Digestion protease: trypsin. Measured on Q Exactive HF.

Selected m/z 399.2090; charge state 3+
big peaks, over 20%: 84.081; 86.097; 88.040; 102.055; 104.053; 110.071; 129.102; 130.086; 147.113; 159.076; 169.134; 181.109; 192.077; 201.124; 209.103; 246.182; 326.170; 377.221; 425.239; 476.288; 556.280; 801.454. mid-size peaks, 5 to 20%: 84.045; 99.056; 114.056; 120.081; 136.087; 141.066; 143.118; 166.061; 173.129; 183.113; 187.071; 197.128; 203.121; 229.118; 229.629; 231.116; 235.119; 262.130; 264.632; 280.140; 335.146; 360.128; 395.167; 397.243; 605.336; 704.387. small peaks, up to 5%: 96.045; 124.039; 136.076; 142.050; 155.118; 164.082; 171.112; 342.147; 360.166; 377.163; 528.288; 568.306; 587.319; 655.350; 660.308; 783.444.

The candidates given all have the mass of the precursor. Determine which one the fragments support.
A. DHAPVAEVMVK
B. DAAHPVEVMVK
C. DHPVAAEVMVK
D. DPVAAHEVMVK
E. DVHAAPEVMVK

(B)

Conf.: 0.99
Peak identities:
mz,ion
84.045,immonium E-H2O
84.081,immonium K-NH3
88.040,a1+
102.055,immonium E
104.053,immonium M
110.071,immonium H
129.102,y1-H2O+
130.086,y1-NH3+
147.113,y1+
159.076,a2+
169.134,int. PV-CO
181.109,int. AH-CO
187.071,b2+
197.128,int. PV
201.124,int. VE-CO
203.121,int. VM-CO
209.103,int. AH
229.118,int. VE
231.116,int. VM
235.119,int. HP
246.182,y2+
280.140,int. AAH
326.170,int. PVE
377.221,y3+
395.167,b4+
425.239,int. PVEV
476.288,y4+
556.280,int. PVEVM
587.319,y5-H2O+
605.336,y5+
655.350,int. PVEVMV
783.444,y7-H2O+
801.454,y7+